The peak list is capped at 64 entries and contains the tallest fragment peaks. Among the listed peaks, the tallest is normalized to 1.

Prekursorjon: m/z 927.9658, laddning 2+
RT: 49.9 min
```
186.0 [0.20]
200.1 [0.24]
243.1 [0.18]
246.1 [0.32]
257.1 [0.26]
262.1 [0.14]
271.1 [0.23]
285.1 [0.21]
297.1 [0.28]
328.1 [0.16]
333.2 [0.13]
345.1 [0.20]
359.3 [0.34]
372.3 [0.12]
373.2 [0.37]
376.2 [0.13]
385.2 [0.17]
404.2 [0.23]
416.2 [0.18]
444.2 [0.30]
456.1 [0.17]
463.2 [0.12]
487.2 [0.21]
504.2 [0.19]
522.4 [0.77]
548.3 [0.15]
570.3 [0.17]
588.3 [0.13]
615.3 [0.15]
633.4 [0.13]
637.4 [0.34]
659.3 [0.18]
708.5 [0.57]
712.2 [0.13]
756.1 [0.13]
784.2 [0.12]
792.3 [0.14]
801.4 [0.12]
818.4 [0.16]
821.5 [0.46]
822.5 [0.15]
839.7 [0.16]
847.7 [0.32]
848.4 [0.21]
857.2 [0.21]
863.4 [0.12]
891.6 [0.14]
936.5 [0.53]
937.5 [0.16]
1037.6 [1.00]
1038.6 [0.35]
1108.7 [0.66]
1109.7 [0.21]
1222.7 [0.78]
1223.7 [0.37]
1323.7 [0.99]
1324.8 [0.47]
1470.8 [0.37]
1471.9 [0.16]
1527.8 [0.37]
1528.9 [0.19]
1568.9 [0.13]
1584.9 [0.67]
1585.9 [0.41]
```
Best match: AAQGGFTNATDIADYLVK (confidence 99%)
Molecular formula: C82H127N21O28
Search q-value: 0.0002
Peak labels:
  243.1 a3+
  246.1 y2+
  271.1 b3+
  328.1 b4+
  359.3 y3+
  385.2 b5+
  504.2 a6+
  522.4 y4+
  615.3 b7-H2O+
  633.4 b7+
  637.4 y5+
  708.5 y6+
  801.4 b9-NH3+
  818.4 b9+
  821.5 y7+
  822.5 y7+ isotope
  857.2 y16++
  936.5 y8+
  937.5 y8+ isotope
  1037.6 y9+
  1038.6 y9+ isotope
  1108.7 y10+
  1109.7 y10+ isotope
  1222.7 y11+
  1223.7 y11+ isotope
  1323.7 y12+
  1324.8 y12+ isotope
  1470.8 y13+
  1471.9 y13+ isotope
  1527.8 y14+
  1528.9 y14+ isotope
  1584.9 y15+
  1585.9 y15+ isotope

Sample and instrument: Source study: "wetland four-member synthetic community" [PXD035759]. The peptides result from digestion with trypsin. Fragmentation: HCD; instrument: LTQ Orbitrap Elite. Low-resolution MS/MS; allow 0.5 m/z on fragment masses.